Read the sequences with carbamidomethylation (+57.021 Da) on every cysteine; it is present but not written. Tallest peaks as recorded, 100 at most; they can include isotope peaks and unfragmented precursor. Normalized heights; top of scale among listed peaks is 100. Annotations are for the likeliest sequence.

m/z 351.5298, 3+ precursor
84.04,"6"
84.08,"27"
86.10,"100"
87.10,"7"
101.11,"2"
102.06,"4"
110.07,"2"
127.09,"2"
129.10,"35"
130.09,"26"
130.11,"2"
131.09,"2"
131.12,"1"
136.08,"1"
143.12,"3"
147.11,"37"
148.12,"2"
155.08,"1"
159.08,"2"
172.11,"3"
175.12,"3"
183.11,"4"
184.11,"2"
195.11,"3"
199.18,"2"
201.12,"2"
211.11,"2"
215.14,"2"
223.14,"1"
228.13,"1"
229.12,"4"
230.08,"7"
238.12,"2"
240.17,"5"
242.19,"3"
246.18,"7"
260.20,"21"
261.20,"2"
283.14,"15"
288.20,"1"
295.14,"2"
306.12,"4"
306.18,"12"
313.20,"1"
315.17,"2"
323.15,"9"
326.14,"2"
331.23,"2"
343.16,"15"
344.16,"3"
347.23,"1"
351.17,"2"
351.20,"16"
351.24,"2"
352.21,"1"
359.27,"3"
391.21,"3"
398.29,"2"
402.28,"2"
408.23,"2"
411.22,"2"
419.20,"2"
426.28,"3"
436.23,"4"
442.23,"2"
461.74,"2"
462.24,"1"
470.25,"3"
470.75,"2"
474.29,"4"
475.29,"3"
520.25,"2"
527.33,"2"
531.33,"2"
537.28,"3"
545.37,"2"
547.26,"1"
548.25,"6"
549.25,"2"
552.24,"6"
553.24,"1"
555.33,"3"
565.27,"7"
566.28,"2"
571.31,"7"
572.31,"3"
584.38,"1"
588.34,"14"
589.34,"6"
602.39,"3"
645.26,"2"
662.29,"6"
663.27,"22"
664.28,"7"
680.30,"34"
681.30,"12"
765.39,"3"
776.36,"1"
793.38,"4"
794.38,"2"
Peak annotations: [(147.11, "y(1)+"), (260.20, "y(2)+"), (565.27, "b(5)+"), (283.14, "b(5)++"), (680.30, "b(6)+"), (793.38, "b(7)+"), (129.10, "y(1)-H2O+"), (130.09, "y(1)-NH3+"), (242.19, "y(2)-H2O+"), (547.26, "b(5)-H2O+"), (548.25, "b(5)-NH3+"), (662.29, "b(6)-H2O+"), (663.27, "b(6)-NH3+"), (776.36, "b(7)-NH3+"), (537.28, "a(5)+"), (765.39, "a(7)+"), (201.12, "internal N[+0.9840]I-CO"), (229.12, "internal N[+0.9840]I"), (84.08, "K-NH3 immonium"), (86.10, "L/I immonium"), (101.11, "K immonium"), (87.10, "L/I immonium isotope"), (130.11, "y(1)-H2O+ isotope"), (131.09, "y(1)-NH3+ isotope"), (148.12, "y(1)+ isotope"), (261.20, "y(2)+ isotope"), (549.25, "b(5)-NH3+ isotope"), (566.28, "b(5)+ isotope"), (664.28, "b(6)-NH3+ isotope"), (681.30, "b(6)+ isotope"), (794.38, "b(7)+ isotope")]
Leading candidate: S[+79.9663]KGLVN[+0.9840]IIK (prob. 95%)
Elemental formula: C44H82N11O16P
Calculated mass: 1051.5679 Da
Error: -0.3 ppm
Share of listed intensity explained: 63%
Observed mass: 1051.568 Da

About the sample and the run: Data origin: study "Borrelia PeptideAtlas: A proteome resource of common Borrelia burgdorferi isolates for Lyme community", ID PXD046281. Source organism: Borreliella burgdorferi. Conditions of this sample: run type: fraction series; strain: B31-5A4; extract: total proteome, high pH reversed-phase fractionation; fraction: fraction 9.